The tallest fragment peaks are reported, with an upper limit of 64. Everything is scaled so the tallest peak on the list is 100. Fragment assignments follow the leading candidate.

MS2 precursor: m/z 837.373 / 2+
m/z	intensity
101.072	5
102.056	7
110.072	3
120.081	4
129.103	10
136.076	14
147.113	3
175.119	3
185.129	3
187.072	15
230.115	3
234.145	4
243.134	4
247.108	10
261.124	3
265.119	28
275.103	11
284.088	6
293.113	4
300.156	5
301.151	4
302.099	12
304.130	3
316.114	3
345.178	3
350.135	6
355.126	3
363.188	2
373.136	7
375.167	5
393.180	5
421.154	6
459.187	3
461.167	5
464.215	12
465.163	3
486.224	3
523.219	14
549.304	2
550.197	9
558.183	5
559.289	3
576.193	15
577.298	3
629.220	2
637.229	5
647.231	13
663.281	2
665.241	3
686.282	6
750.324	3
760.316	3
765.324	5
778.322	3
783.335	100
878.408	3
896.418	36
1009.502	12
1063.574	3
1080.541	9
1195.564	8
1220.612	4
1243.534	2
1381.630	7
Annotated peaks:
147.113  y1
234.145  y2
363.188  y3
523.219  y4
686.282  y5
783.335  y6
896.418  y7
1009.502  y8
1080.541  y9
1195.564  y10
1381.630  y12
293.113  b2
350.135  b3
665.241  b6
778.322  b7
129.103  y1-H2O
345.178  y3-H2O
765.324  y6-H2O
878.408  y7-H2O
275.103  b2-H2O
461.167  b4-H2O
576.193  b5-H2O
647.231  b6-H2O
760.316  b7-H2O
102.056  a1
265.119  a2
185.129  internal-AL
187.072  internal-GE
261.124  internal-PY
284.088  internal-GED-H2O
300.156  internal-DAL
302.099  internal-GED
316.114  internal-EDA
373.136  internal-GEDA
421.154  internal-PYC(+57.02)
465.163  internal-YGED
550.197  internal-PYC(+57.02)E
637.229  internal-PYC(+57.02)ES
136.076  imm. Y
Leading candidate: EYGEDALLPYC(+57.02)ESK
Confidence in the match: firm
Modified residues: carbamidomethylation on C11 | Formula: C73H108N16O27S | Explained intensity: 81% | Backbone bonds with an ion: 12 of 13 | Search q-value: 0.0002 | Precursor neutral mass: 1672.731 Da | Residues the ladder does not order: E1-Y2

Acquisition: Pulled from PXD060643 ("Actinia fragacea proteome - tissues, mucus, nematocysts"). The specimen is from Actinia fragacea. Conditions of this sample: extract: SDT buffer protein extract, trypsin digest. Protease for the digest: trypsin. Note that the data were acquired on Q Exactive HF with HCD fragmentation.